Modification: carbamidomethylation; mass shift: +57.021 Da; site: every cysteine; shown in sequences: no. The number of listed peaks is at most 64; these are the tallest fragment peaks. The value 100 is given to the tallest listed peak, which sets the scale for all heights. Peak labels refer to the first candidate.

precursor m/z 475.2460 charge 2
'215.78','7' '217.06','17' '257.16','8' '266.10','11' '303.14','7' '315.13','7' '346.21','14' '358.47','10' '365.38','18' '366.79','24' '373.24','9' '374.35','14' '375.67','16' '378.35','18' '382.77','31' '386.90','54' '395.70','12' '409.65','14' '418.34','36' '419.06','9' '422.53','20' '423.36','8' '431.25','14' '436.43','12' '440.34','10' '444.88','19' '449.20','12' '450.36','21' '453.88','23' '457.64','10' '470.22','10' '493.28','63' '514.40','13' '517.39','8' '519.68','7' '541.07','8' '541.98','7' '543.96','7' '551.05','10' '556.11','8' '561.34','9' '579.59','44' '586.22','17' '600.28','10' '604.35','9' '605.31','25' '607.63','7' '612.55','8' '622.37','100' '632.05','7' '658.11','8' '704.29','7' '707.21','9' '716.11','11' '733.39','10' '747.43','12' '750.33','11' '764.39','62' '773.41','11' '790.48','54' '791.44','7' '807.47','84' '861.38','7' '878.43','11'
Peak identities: 346.21 y2 +K(+43.01)R, 493.28 y3 +F, 622.37 y4 +E, 750.33 y5 +Q, 375.67 y5²⁺, 807.47 y6 +G, 878.43 y7 +A, 605.31 y4-NH3, 733.39 y5-NH3, 861.38 y7-NH3, 586.22 b6-H2O, 604.35 b6 or y4-H2O
Proposed peptide: AAGQEFK(+43.01)R (probable)
Modified residues: carbamylation on K7; Molecular formula: C40H64N14O13; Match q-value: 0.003; Protein: Myosin, essential light chain (mlc-3, P53014); Protein positions: 48-55; Protein's organism: Caenorhabditis elegans

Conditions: Source organism: Caenorhabditis elegans. The sample: strain: N2; genotype: wild type; material: whole worms; time: young adult; extract: amyloid enrichment (water-recovered, NaCl-precipitated insoluble fraction). The digesting enzyme was trypsin. Run on Orbitrap Fusion Lumos, fragmented with HCD. Fragment tolerance: 0.5 m/z.